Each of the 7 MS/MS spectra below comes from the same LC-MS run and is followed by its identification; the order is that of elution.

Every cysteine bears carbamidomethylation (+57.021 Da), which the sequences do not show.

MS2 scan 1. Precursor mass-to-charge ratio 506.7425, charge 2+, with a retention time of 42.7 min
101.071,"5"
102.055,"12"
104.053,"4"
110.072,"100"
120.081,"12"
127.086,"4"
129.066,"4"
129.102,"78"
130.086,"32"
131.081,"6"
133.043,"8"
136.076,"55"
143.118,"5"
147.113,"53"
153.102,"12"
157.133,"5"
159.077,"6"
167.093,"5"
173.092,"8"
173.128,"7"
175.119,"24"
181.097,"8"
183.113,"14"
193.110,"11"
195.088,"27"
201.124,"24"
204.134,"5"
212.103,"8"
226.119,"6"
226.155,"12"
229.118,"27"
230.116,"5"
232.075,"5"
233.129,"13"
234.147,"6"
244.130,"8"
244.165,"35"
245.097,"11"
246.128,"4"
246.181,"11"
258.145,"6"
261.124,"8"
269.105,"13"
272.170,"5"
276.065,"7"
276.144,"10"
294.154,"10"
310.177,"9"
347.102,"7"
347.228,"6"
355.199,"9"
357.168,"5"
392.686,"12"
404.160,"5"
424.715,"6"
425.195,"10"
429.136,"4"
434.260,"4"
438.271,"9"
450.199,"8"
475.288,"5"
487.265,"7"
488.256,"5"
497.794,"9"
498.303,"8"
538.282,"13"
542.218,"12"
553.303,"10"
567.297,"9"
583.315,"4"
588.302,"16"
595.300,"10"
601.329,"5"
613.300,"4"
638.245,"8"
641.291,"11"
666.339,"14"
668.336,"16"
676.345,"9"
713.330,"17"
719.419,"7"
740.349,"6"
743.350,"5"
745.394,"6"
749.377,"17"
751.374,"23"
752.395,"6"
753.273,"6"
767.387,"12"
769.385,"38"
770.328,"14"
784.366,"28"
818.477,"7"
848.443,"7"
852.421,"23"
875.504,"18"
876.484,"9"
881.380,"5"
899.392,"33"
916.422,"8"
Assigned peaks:
m/z 147.11: y1+ +K
m/z 310.18: y2+ +Y
m/z 438.27: y3+ +K
m/z 553.30: y4+ +D
m/z 713.33: y5+ +C
m/z 357.17: y5++
m/z 784.37: y6+ +A
m/z 392.69: y6++
m/z 899.39: y7+ +D
m/z 450.20: y7++
m/z 229.12: b2+ +LD
m/z 129.10: y1-H2O+
m/z 130.09: y1-NH3+
m/z 881.38: y7-H2O+
m/z 201.12: a2+
m/z 347.10: int DAC
m/z 404.16: int CDK
m/z 133.04: immonium C(cam)
m/z 136.08: immonium Y
Potential peptides:
- LDACDKYK | 99%
Chemical formula: C43H69N11O15S; Mass error: +0.9 ppm; Specificity: one end was not made by the enzyme

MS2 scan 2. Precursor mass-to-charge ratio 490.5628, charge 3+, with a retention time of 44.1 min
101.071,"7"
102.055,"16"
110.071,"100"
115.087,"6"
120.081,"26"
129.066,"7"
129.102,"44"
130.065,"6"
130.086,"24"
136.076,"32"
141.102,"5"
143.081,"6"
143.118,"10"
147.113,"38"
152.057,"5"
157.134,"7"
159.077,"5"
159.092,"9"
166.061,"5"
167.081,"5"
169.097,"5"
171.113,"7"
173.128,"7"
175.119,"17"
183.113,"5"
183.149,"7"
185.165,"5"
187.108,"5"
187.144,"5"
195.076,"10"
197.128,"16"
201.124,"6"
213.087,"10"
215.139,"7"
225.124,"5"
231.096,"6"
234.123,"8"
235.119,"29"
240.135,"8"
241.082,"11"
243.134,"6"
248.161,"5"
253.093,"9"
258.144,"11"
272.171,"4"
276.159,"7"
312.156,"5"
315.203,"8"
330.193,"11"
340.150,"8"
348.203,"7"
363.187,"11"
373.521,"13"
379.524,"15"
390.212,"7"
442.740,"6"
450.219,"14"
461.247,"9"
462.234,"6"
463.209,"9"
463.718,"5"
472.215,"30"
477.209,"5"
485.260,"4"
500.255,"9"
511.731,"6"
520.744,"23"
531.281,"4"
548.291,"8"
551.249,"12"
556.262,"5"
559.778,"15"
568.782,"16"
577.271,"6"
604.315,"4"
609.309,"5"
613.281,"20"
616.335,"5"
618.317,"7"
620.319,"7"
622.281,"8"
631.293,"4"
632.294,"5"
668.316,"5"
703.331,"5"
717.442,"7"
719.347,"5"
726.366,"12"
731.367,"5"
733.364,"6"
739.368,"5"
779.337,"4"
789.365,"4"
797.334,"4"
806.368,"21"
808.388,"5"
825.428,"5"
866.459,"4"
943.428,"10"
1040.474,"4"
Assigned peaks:
m/z 147.11: y1+ +K
m/z 276.16: y2+ +E
m/z 462.23: y3+ +W
m/z 806.37: y6+ +SEQ
m/z 943.43: y7+ +H
m/z 472.22: y7++
m/z 1040.47: y8+ +P
m/z 520.74: y8++
m/z 556.26: y9++ +A
m/z 129.10: y1-H2O+
m/z 130.09: y1-NH3+
m/z 258.14: y2-H2O+
m/z 463.21: y7-H2O++
m/z 511.73: y8-H2O++
m/z 241.08: b2-H2O+
m/z 340.15: b3-H2O+
m/z 102.06: a1+
m/z 231.10: a2+
m/z 101.07: immonium Q
m/z 110.07: immonium H
m/z 159.09: immonium W
Potential peptides:
- EEVAPHSEQWEK at M+1 | 99%
Chemical formula: C64H93N17O23

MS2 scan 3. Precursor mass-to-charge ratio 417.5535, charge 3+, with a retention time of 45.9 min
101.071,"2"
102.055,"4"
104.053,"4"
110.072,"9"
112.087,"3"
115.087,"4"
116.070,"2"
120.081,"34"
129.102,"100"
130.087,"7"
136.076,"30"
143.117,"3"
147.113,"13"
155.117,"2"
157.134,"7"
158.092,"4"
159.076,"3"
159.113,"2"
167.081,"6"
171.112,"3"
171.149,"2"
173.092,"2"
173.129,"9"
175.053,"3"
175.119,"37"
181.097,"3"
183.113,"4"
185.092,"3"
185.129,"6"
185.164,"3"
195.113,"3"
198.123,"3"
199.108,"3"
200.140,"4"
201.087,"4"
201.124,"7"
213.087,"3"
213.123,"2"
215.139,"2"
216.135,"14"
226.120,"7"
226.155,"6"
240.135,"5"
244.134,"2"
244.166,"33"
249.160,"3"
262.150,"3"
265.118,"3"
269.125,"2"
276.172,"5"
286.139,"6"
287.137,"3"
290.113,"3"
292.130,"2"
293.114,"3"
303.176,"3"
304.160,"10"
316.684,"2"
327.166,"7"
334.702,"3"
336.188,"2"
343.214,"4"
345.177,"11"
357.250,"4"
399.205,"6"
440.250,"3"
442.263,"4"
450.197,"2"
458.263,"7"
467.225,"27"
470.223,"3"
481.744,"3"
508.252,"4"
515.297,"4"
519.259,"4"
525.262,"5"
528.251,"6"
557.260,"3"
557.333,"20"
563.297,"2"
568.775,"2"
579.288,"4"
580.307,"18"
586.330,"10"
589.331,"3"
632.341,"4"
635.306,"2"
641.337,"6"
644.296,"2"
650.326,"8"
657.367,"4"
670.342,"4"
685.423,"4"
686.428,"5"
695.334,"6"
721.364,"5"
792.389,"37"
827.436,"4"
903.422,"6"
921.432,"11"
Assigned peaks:
m/z 175.12: y1+ +R
m/z 304.16: y2+ +E
m/z 467.23: y3+ +Y
m/z 580.31: y4+ +I
m/z 695.33: y5+ +D
m/z 792.39: y6+ +P
m/z 921.43: y7+ +E
m/z 525.26: y8++ +K
m/z 568.78: y9++ +S
m/z 201.12: b2+ +LS
m/z 458.26: b4+ +KE
m/z 670.34: b6+ +PD
m/z 158.09: y1-NH3+
m/z 287.14: y2-NH3+
m/z 450.20: y3-NH3+
m/z 903.42: y7-H2O+
m/z 183.11: b2-H2O+
m/z 440.25: b4-H2O+
m/z 327.17: b6-NH3++
m/z 173.13: a2+
m/z 345.18: int SKE
m/z 470.22: int KEPD
m/z 102.06: immonium E
m/z 112.09: immonium R-NH3
m/z 136.08: immonium Y
Potential peptides:
- LSKEPDIYER at M+1 | 99%
Chemical formula: C55H88N14O19

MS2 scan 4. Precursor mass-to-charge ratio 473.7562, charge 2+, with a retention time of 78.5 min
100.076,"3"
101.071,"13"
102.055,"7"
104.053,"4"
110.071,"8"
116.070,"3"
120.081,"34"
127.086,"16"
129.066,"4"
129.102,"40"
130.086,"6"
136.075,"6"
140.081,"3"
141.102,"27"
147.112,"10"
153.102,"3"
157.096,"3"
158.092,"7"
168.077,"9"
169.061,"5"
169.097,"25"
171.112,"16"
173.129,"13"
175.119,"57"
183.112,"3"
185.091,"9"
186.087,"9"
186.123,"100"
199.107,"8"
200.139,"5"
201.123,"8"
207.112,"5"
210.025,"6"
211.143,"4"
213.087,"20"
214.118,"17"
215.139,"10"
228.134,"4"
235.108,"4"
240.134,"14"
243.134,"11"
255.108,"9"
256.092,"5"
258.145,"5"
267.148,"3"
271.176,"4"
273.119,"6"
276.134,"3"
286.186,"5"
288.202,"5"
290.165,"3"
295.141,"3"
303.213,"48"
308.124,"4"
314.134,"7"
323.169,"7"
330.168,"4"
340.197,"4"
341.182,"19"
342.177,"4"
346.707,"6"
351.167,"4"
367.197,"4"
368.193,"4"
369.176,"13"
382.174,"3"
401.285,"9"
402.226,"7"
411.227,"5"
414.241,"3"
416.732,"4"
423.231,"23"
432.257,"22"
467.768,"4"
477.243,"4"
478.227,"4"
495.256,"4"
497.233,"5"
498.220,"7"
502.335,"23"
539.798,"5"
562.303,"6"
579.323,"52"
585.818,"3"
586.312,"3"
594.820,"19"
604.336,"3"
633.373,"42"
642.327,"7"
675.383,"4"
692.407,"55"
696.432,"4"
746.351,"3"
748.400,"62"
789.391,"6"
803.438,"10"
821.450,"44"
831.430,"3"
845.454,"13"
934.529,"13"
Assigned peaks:
m/z 175.12: y1+ +R
m/z 288.20: y2+ +L
m/z 401.29: y3+ +L
m/z 502.34: y4+ +T
m/z 633.37: y5+ +M
m/z 748.40: y6+ +D
m/z 845.45: y7+ +P
m/z 423.23: y7++
m/z 199.11: b2+ +TP
m/z 314.13: b3+ +D
m/z 158.09: y1-NH3+
m/z 271.18: y2-NH3+
m/z 171.11: a2+
m/z 104.05: immonium M
Potential peptides:
- TPDMTLLR | 99%
Chemical formula: C40H71N11O13S; Mass error: +2.6 ppm; Specificity: one end was not made by the enzyme

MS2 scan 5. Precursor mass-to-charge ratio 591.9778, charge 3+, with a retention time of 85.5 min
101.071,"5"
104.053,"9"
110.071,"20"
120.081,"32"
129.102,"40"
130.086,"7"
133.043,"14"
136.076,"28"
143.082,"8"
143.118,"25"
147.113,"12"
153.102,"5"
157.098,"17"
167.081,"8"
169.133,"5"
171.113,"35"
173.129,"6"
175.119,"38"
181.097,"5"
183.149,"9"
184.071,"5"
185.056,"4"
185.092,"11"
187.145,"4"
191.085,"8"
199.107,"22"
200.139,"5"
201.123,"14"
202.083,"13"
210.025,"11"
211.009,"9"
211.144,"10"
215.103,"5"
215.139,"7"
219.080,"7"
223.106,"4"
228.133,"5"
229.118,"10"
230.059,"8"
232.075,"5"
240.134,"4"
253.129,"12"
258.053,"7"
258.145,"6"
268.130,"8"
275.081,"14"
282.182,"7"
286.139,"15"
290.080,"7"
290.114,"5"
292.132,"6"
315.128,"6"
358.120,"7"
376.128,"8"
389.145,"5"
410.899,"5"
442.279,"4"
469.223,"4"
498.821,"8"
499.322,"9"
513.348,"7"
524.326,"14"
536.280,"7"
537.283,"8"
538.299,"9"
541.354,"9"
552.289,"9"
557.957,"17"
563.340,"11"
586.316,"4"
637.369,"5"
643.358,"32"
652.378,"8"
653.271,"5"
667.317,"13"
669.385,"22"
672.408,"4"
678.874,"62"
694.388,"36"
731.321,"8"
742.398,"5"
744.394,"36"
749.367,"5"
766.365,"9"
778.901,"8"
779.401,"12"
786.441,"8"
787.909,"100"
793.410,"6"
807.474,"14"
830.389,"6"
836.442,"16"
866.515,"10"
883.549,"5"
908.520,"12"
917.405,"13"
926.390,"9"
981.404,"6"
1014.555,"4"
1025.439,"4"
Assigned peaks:
m/z 175.12: y1+ +R
m/z 541.35: y4+ +PLR
m/z 883.55: y7+ +TLQ
m/z 442.28: y7++
m/z 498.82: y8++ +I
m/z 563.34: y9++ +E
m/z 643.36: y10++ +C
m/z 678.87: y11++ +A
m/z 744.39: y12++ +M
m/z 787.91: y13++ +S
m/z 836.44: y14++ +P
m/z 557.96: y14+++
m/z 199.11: b2+ +TP
m/z 286.14: b3+ +S
m/z 524.33: y4-NH3+
m/z 652.38: y5-NH3+
m/z 866.52: y7-NH3+
m/z 778.90: y13-H2O++
m/z 779.40: y13-NH3++
m/z 181.10: b2-H2O+
m/z 268.13: b3-H2O+
m/z 171.11: a2+
m/z 258.15: a3+
m/z 290.11: int SMA
m/z 101.07: immonium Q
m/z 104.05: immonium M
m/z 133.04: immonium C(cam)
m/z 499.32: y8++ 13C
Potential peptides:
- TPSMACEITLQPLRR at M+1 | 99%
Chemical formula: C74H129N23O23S2

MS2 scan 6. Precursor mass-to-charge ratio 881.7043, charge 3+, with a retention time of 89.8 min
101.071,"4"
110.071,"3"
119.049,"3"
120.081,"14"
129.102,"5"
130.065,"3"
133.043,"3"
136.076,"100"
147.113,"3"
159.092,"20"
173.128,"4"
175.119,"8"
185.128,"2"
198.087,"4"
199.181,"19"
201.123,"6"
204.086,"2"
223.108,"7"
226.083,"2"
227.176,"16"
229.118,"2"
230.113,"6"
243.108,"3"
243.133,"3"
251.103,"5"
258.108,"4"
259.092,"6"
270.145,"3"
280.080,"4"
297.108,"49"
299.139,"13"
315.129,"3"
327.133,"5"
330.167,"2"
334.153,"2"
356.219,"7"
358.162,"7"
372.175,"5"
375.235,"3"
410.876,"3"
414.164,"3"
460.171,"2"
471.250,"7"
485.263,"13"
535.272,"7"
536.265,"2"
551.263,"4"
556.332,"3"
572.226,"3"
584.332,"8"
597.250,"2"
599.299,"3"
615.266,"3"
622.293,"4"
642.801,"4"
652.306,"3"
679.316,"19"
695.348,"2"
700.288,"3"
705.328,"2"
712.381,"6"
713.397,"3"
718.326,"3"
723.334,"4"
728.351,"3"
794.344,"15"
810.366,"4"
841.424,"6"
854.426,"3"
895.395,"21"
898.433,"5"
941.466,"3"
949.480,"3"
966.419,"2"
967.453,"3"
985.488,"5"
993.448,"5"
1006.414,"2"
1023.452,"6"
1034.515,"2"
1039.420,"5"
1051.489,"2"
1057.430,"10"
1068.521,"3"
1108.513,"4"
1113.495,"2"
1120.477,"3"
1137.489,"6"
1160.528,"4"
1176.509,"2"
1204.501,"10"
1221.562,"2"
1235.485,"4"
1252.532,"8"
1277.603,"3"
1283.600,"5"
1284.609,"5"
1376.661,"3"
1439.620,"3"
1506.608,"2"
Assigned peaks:
m/z 175.12: y1+ +R
m/z 375.24: y3+ +TV
m/z 535.27: y4+ +C
m/z 622.29: y5+ +S
m/z 679.32: y6+ +G
m/z 794.34: y7+ +D
m/z 895.40: y8+ +T
m/z 1023.45: y9+ +Q
m/z 1137.49: y10+ +N
m/z 1252.53: y11+ +D
m/z 551.26: b6+
m/z 652.31: b7+ +T
m/z 723.33: b8+ +A
m/z 810.37: b9+ +S
m/z 1057.43: b11+ +SC
m/z 1204.50: b12+ +F
m/z 1006.41: y9-NH3+
m/z 1120.48: y10-NH3+
m/z 1235.49: y11-NH3+
m/z 226.08: b3-H2O+
m/z 705.33: b8-H2O+
m/z 1039.42: b11-H2O+
m/z 695.35: a8+
m/z 1176.51: a12+
m/z 101.07: immonium Q
m/z 110.07: immonium H
m/z 120.08: immonium F
m/z 133.04: immonium C(cam)
m/z 159.09: immonium W
Potential peptides:
- N(deam)GAGLHTASSCFWDNQTDGSCTVR at M+1 | 90%
Chemical formula: C107H160N34O41S2

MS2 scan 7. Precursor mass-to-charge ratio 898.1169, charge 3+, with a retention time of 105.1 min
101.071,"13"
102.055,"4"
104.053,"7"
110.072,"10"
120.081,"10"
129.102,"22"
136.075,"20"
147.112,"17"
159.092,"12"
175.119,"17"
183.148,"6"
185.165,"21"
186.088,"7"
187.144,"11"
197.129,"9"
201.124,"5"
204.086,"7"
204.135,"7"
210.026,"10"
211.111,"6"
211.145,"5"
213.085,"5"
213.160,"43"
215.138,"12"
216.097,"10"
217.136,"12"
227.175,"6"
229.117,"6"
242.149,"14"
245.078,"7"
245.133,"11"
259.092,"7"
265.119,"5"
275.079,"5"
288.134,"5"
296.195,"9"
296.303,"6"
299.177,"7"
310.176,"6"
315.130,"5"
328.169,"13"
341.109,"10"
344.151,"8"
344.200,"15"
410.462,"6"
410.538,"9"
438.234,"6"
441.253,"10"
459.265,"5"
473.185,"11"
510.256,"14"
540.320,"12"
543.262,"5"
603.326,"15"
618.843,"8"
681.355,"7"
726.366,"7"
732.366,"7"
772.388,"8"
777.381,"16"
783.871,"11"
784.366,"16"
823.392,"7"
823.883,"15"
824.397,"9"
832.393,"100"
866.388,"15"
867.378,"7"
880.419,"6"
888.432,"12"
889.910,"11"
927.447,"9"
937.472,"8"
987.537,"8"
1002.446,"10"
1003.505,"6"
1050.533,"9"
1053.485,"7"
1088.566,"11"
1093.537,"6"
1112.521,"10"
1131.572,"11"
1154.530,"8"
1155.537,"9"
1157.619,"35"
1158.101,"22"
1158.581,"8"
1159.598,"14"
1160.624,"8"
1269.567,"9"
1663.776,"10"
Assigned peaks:
m/z 147.11: y1+ +K
m/z 310.18: y2+ +Y
m/z 438.23: y3+ +Q
m/z 681.36: y5+ +KD
m/z 1053.49: y9+
m/z 1154.53: y10+ +T
m/z 1269.57: y11+ +D
m/z 783.87: y14++ +PSL
m/z 1663.78: y15+ +P
m/z 832.39: y15++
m/z 889.91: y16++ +D
m/z 213.16: b2+ +VL
m/z 344.20: b3+ +M
m/z 129.10: y1-H2O+
m/z 211.11: y3-NH3++
m/z 823.39: y15-H2O++
m/z 823.88: y15-NH3++
m/z 1002.45: y18-NH3++
m/z 540.32: b5-H2O+
m/z 185.17: a2+
m/z 459.27: int LMLT
m/z 510.26: int PPSLD
m/z 101.07: immonium Q
m/z 102.06: immonium E
m/z 104.05: immonium M
m/z 136.08: immonium Y
m/z 784.37: y14++ 13C
m/z 1155.54: y10+ 13C
Potential peptides:
- VLMLTLQNDPPSLDTGAEDKDQYK at M+1 | 95%
Chemical formula: C116H187N29O42S

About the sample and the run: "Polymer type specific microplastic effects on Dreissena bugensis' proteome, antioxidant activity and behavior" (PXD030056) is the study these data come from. The sample was sourced from Dreissena rostriformis bugensis. Conditions of this sample: material: digestive gland. The protease here was trypsin. These spectra were measured on Q Exactive HF-X.